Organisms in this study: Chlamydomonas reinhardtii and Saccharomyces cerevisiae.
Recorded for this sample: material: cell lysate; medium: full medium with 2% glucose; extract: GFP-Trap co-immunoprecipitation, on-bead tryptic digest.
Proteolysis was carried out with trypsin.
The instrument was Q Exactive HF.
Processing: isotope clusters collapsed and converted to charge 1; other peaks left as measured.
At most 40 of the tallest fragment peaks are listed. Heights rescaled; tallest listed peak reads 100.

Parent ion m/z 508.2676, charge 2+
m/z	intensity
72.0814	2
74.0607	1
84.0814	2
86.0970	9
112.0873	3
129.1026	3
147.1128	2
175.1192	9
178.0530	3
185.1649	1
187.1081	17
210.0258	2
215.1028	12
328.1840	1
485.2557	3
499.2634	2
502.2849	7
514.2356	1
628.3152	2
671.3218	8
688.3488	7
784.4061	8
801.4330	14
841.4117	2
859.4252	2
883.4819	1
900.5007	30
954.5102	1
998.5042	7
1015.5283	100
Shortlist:
* DVLGENGRR, 0.99
Share of listed intensity explained: 90%
Backbone bonds with an ion: 5 of 8
Protein: Small ribosomal subunit protein uS3 (RPS3, P05750)
Protein positions: 57-65
Protein's organism: Saccharomyces cerevisiae
Precursor neutral mass: 1014.521 Da
Peptide ends: one end was not made by the enzyme
Order not shown by the fragments: G4-E5, N6-R8
What each peak is: 72.0814 immonium V; 86.0970 immonium L/I; 112.0873 immonium R-NH3; 175.1192 y1; 187.1081 a2; 215.1028 b2; 328.1840 b3; 485.2557 y4-NH3; 499.2634 p-H2O^2+; 502.2849 y4; 671.3218 y6-NH3; 688.3488 y6; 784.4061 y7-NH3; 801.4330 y7; 841.4117 b8; 883.4819 y8-NH3; 900.5007 y8; 1015.5283 p